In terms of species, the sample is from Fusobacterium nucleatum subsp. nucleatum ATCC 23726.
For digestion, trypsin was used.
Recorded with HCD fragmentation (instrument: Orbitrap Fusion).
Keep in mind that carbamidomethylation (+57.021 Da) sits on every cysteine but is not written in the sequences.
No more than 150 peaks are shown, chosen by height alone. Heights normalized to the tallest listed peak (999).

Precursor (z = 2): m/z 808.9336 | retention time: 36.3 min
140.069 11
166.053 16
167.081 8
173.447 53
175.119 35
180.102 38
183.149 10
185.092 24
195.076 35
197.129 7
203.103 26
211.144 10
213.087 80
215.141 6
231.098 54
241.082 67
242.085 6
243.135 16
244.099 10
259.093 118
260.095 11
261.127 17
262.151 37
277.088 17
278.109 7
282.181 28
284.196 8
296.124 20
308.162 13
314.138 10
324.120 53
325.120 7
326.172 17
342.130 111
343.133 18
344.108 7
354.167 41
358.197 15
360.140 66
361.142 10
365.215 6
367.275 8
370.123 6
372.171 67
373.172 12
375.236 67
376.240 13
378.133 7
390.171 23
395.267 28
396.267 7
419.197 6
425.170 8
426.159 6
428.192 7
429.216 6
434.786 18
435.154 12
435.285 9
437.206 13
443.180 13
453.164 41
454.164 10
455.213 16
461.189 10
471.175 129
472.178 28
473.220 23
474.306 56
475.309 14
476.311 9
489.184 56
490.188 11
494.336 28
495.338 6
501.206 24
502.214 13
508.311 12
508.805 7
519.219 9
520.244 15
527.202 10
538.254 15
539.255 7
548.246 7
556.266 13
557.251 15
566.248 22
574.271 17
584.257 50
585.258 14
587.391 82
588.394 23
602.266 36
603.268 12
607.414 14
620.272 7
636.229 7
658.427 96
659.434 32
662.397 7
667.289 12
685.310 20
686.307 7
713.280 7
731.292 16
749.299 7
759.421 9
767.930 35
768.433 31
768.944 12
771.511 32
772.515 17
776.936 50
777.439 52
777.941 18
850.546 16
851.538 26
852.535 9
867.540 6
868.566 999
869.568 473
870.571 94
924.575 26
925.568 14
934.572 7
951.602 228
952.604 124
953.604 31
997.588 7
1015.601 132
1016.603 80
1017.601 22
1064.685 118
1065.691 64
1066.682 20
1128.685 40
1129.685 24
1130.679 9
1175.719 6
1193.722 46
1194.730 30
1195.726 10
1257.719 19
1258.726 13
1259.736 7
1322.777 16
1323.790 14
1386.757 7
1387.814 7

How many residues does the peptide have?
The peptide is 14 residues long.

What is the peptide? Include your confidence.
ETEELM(ox)PLALVLSR - secure

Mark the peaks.
175.119 y1; 183.149 internal-PL-CO; 203.103 a2; 211.144 internal-PL; 213.087 b2-H2O; 215.141 internal-EL-CO; 231.098 b2; 241.082 internal-EE-H2O; 242.085 internal-EE-H2O isotope; 243.135 internal-EL; 259.093 internal-EE; 260.095 internal-EE isotope; 261.127 internal-LM(ox); 262.151 y2; 282.181 internal-PLA; 284.196 internal-ALV; 342.130 b3-H2O; 343.133 b3-H2O isotope; 360.140 b3; 361.142 b3 isotope; 375.236 y3; 376.240 y3 isotope; 390.171 internal-ELM(ox); 395.267 internal-PLAL; 396.267 internal-PLAL isotope; 429.216 internal-M(ox)PLA; 434.786 y8++; 435.285 y8++ isotope; 461.189 a4; 471.175 b4-H2O; 472.178 b4-H2O isotope; 474.306 y4; 475.309 y4 isotope; 476.311 y4 2nd isotope; 489.184 b4; 490.188 b4 isotope; 494.336 internal-PLALV; 495.338 internal-PLALV isotope; 508.311 y9++; 574.271 a5; 584.257 b5-H2O; 585.258 b5-H2O isotope; 587.391 y5; 588.394 y5 isotope; 602.266 b5; 603.268 b5 isotope; 658.427 y6; 659.434 y6 isotope; 685.310 b6-CH4SO; 686.307 b6-CH4SO isotope; 731.292 b6-H2O; 749.299 b6; 771.511 y7; 772.515 y7 isotope; 776.936 prec-CH4SO++; 777.439 prec-CH4SO++ isotope; 777.941 prec-CH4SO++ 2nd isotope; 850.546 y8-H2O; 851.538 y8-NH3; 852.535 y8-NH3 isotope; 868.566 y8; 869.568 y8 isotope; 870.571 y8 2nd isotope; 951.602 y9-CH4SO; 952.604 y9-CH4SO isotope; 953.604 y9-CH4SO 2nd isotope; 997.588 y9-H2O; 1015.601 y9; 1016.603 y9 isotope; 1017.601 y9 2nd isotope; 1064.685 y10-CH4SO; 1065.691 y10-CH4SO isotope; 1128.685 y10; 1129.685 y10 isotope; 1130.679 y10 2nd isotope; 1193.722 y11-CH4SO; 1194.730 y11-CH4SO isotope; 1195.726 y11-CH4SO 2nd isotope; 1257.719 y11; 1258.726 y11 isotope; 1259.736 y11 2nd isotope; 1322.777 y12-CH4SO; 1323.790 y12-CH4SO isotope; 1386.757 y12

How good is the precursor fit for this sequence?
Calc. m/z 808.9318, error +2.2 ppm.

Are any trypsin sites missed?
No missed cleavages.

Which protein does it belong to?
S-adenosylmethionine synthase (metK, Q8RGE5), residues 124 to 137.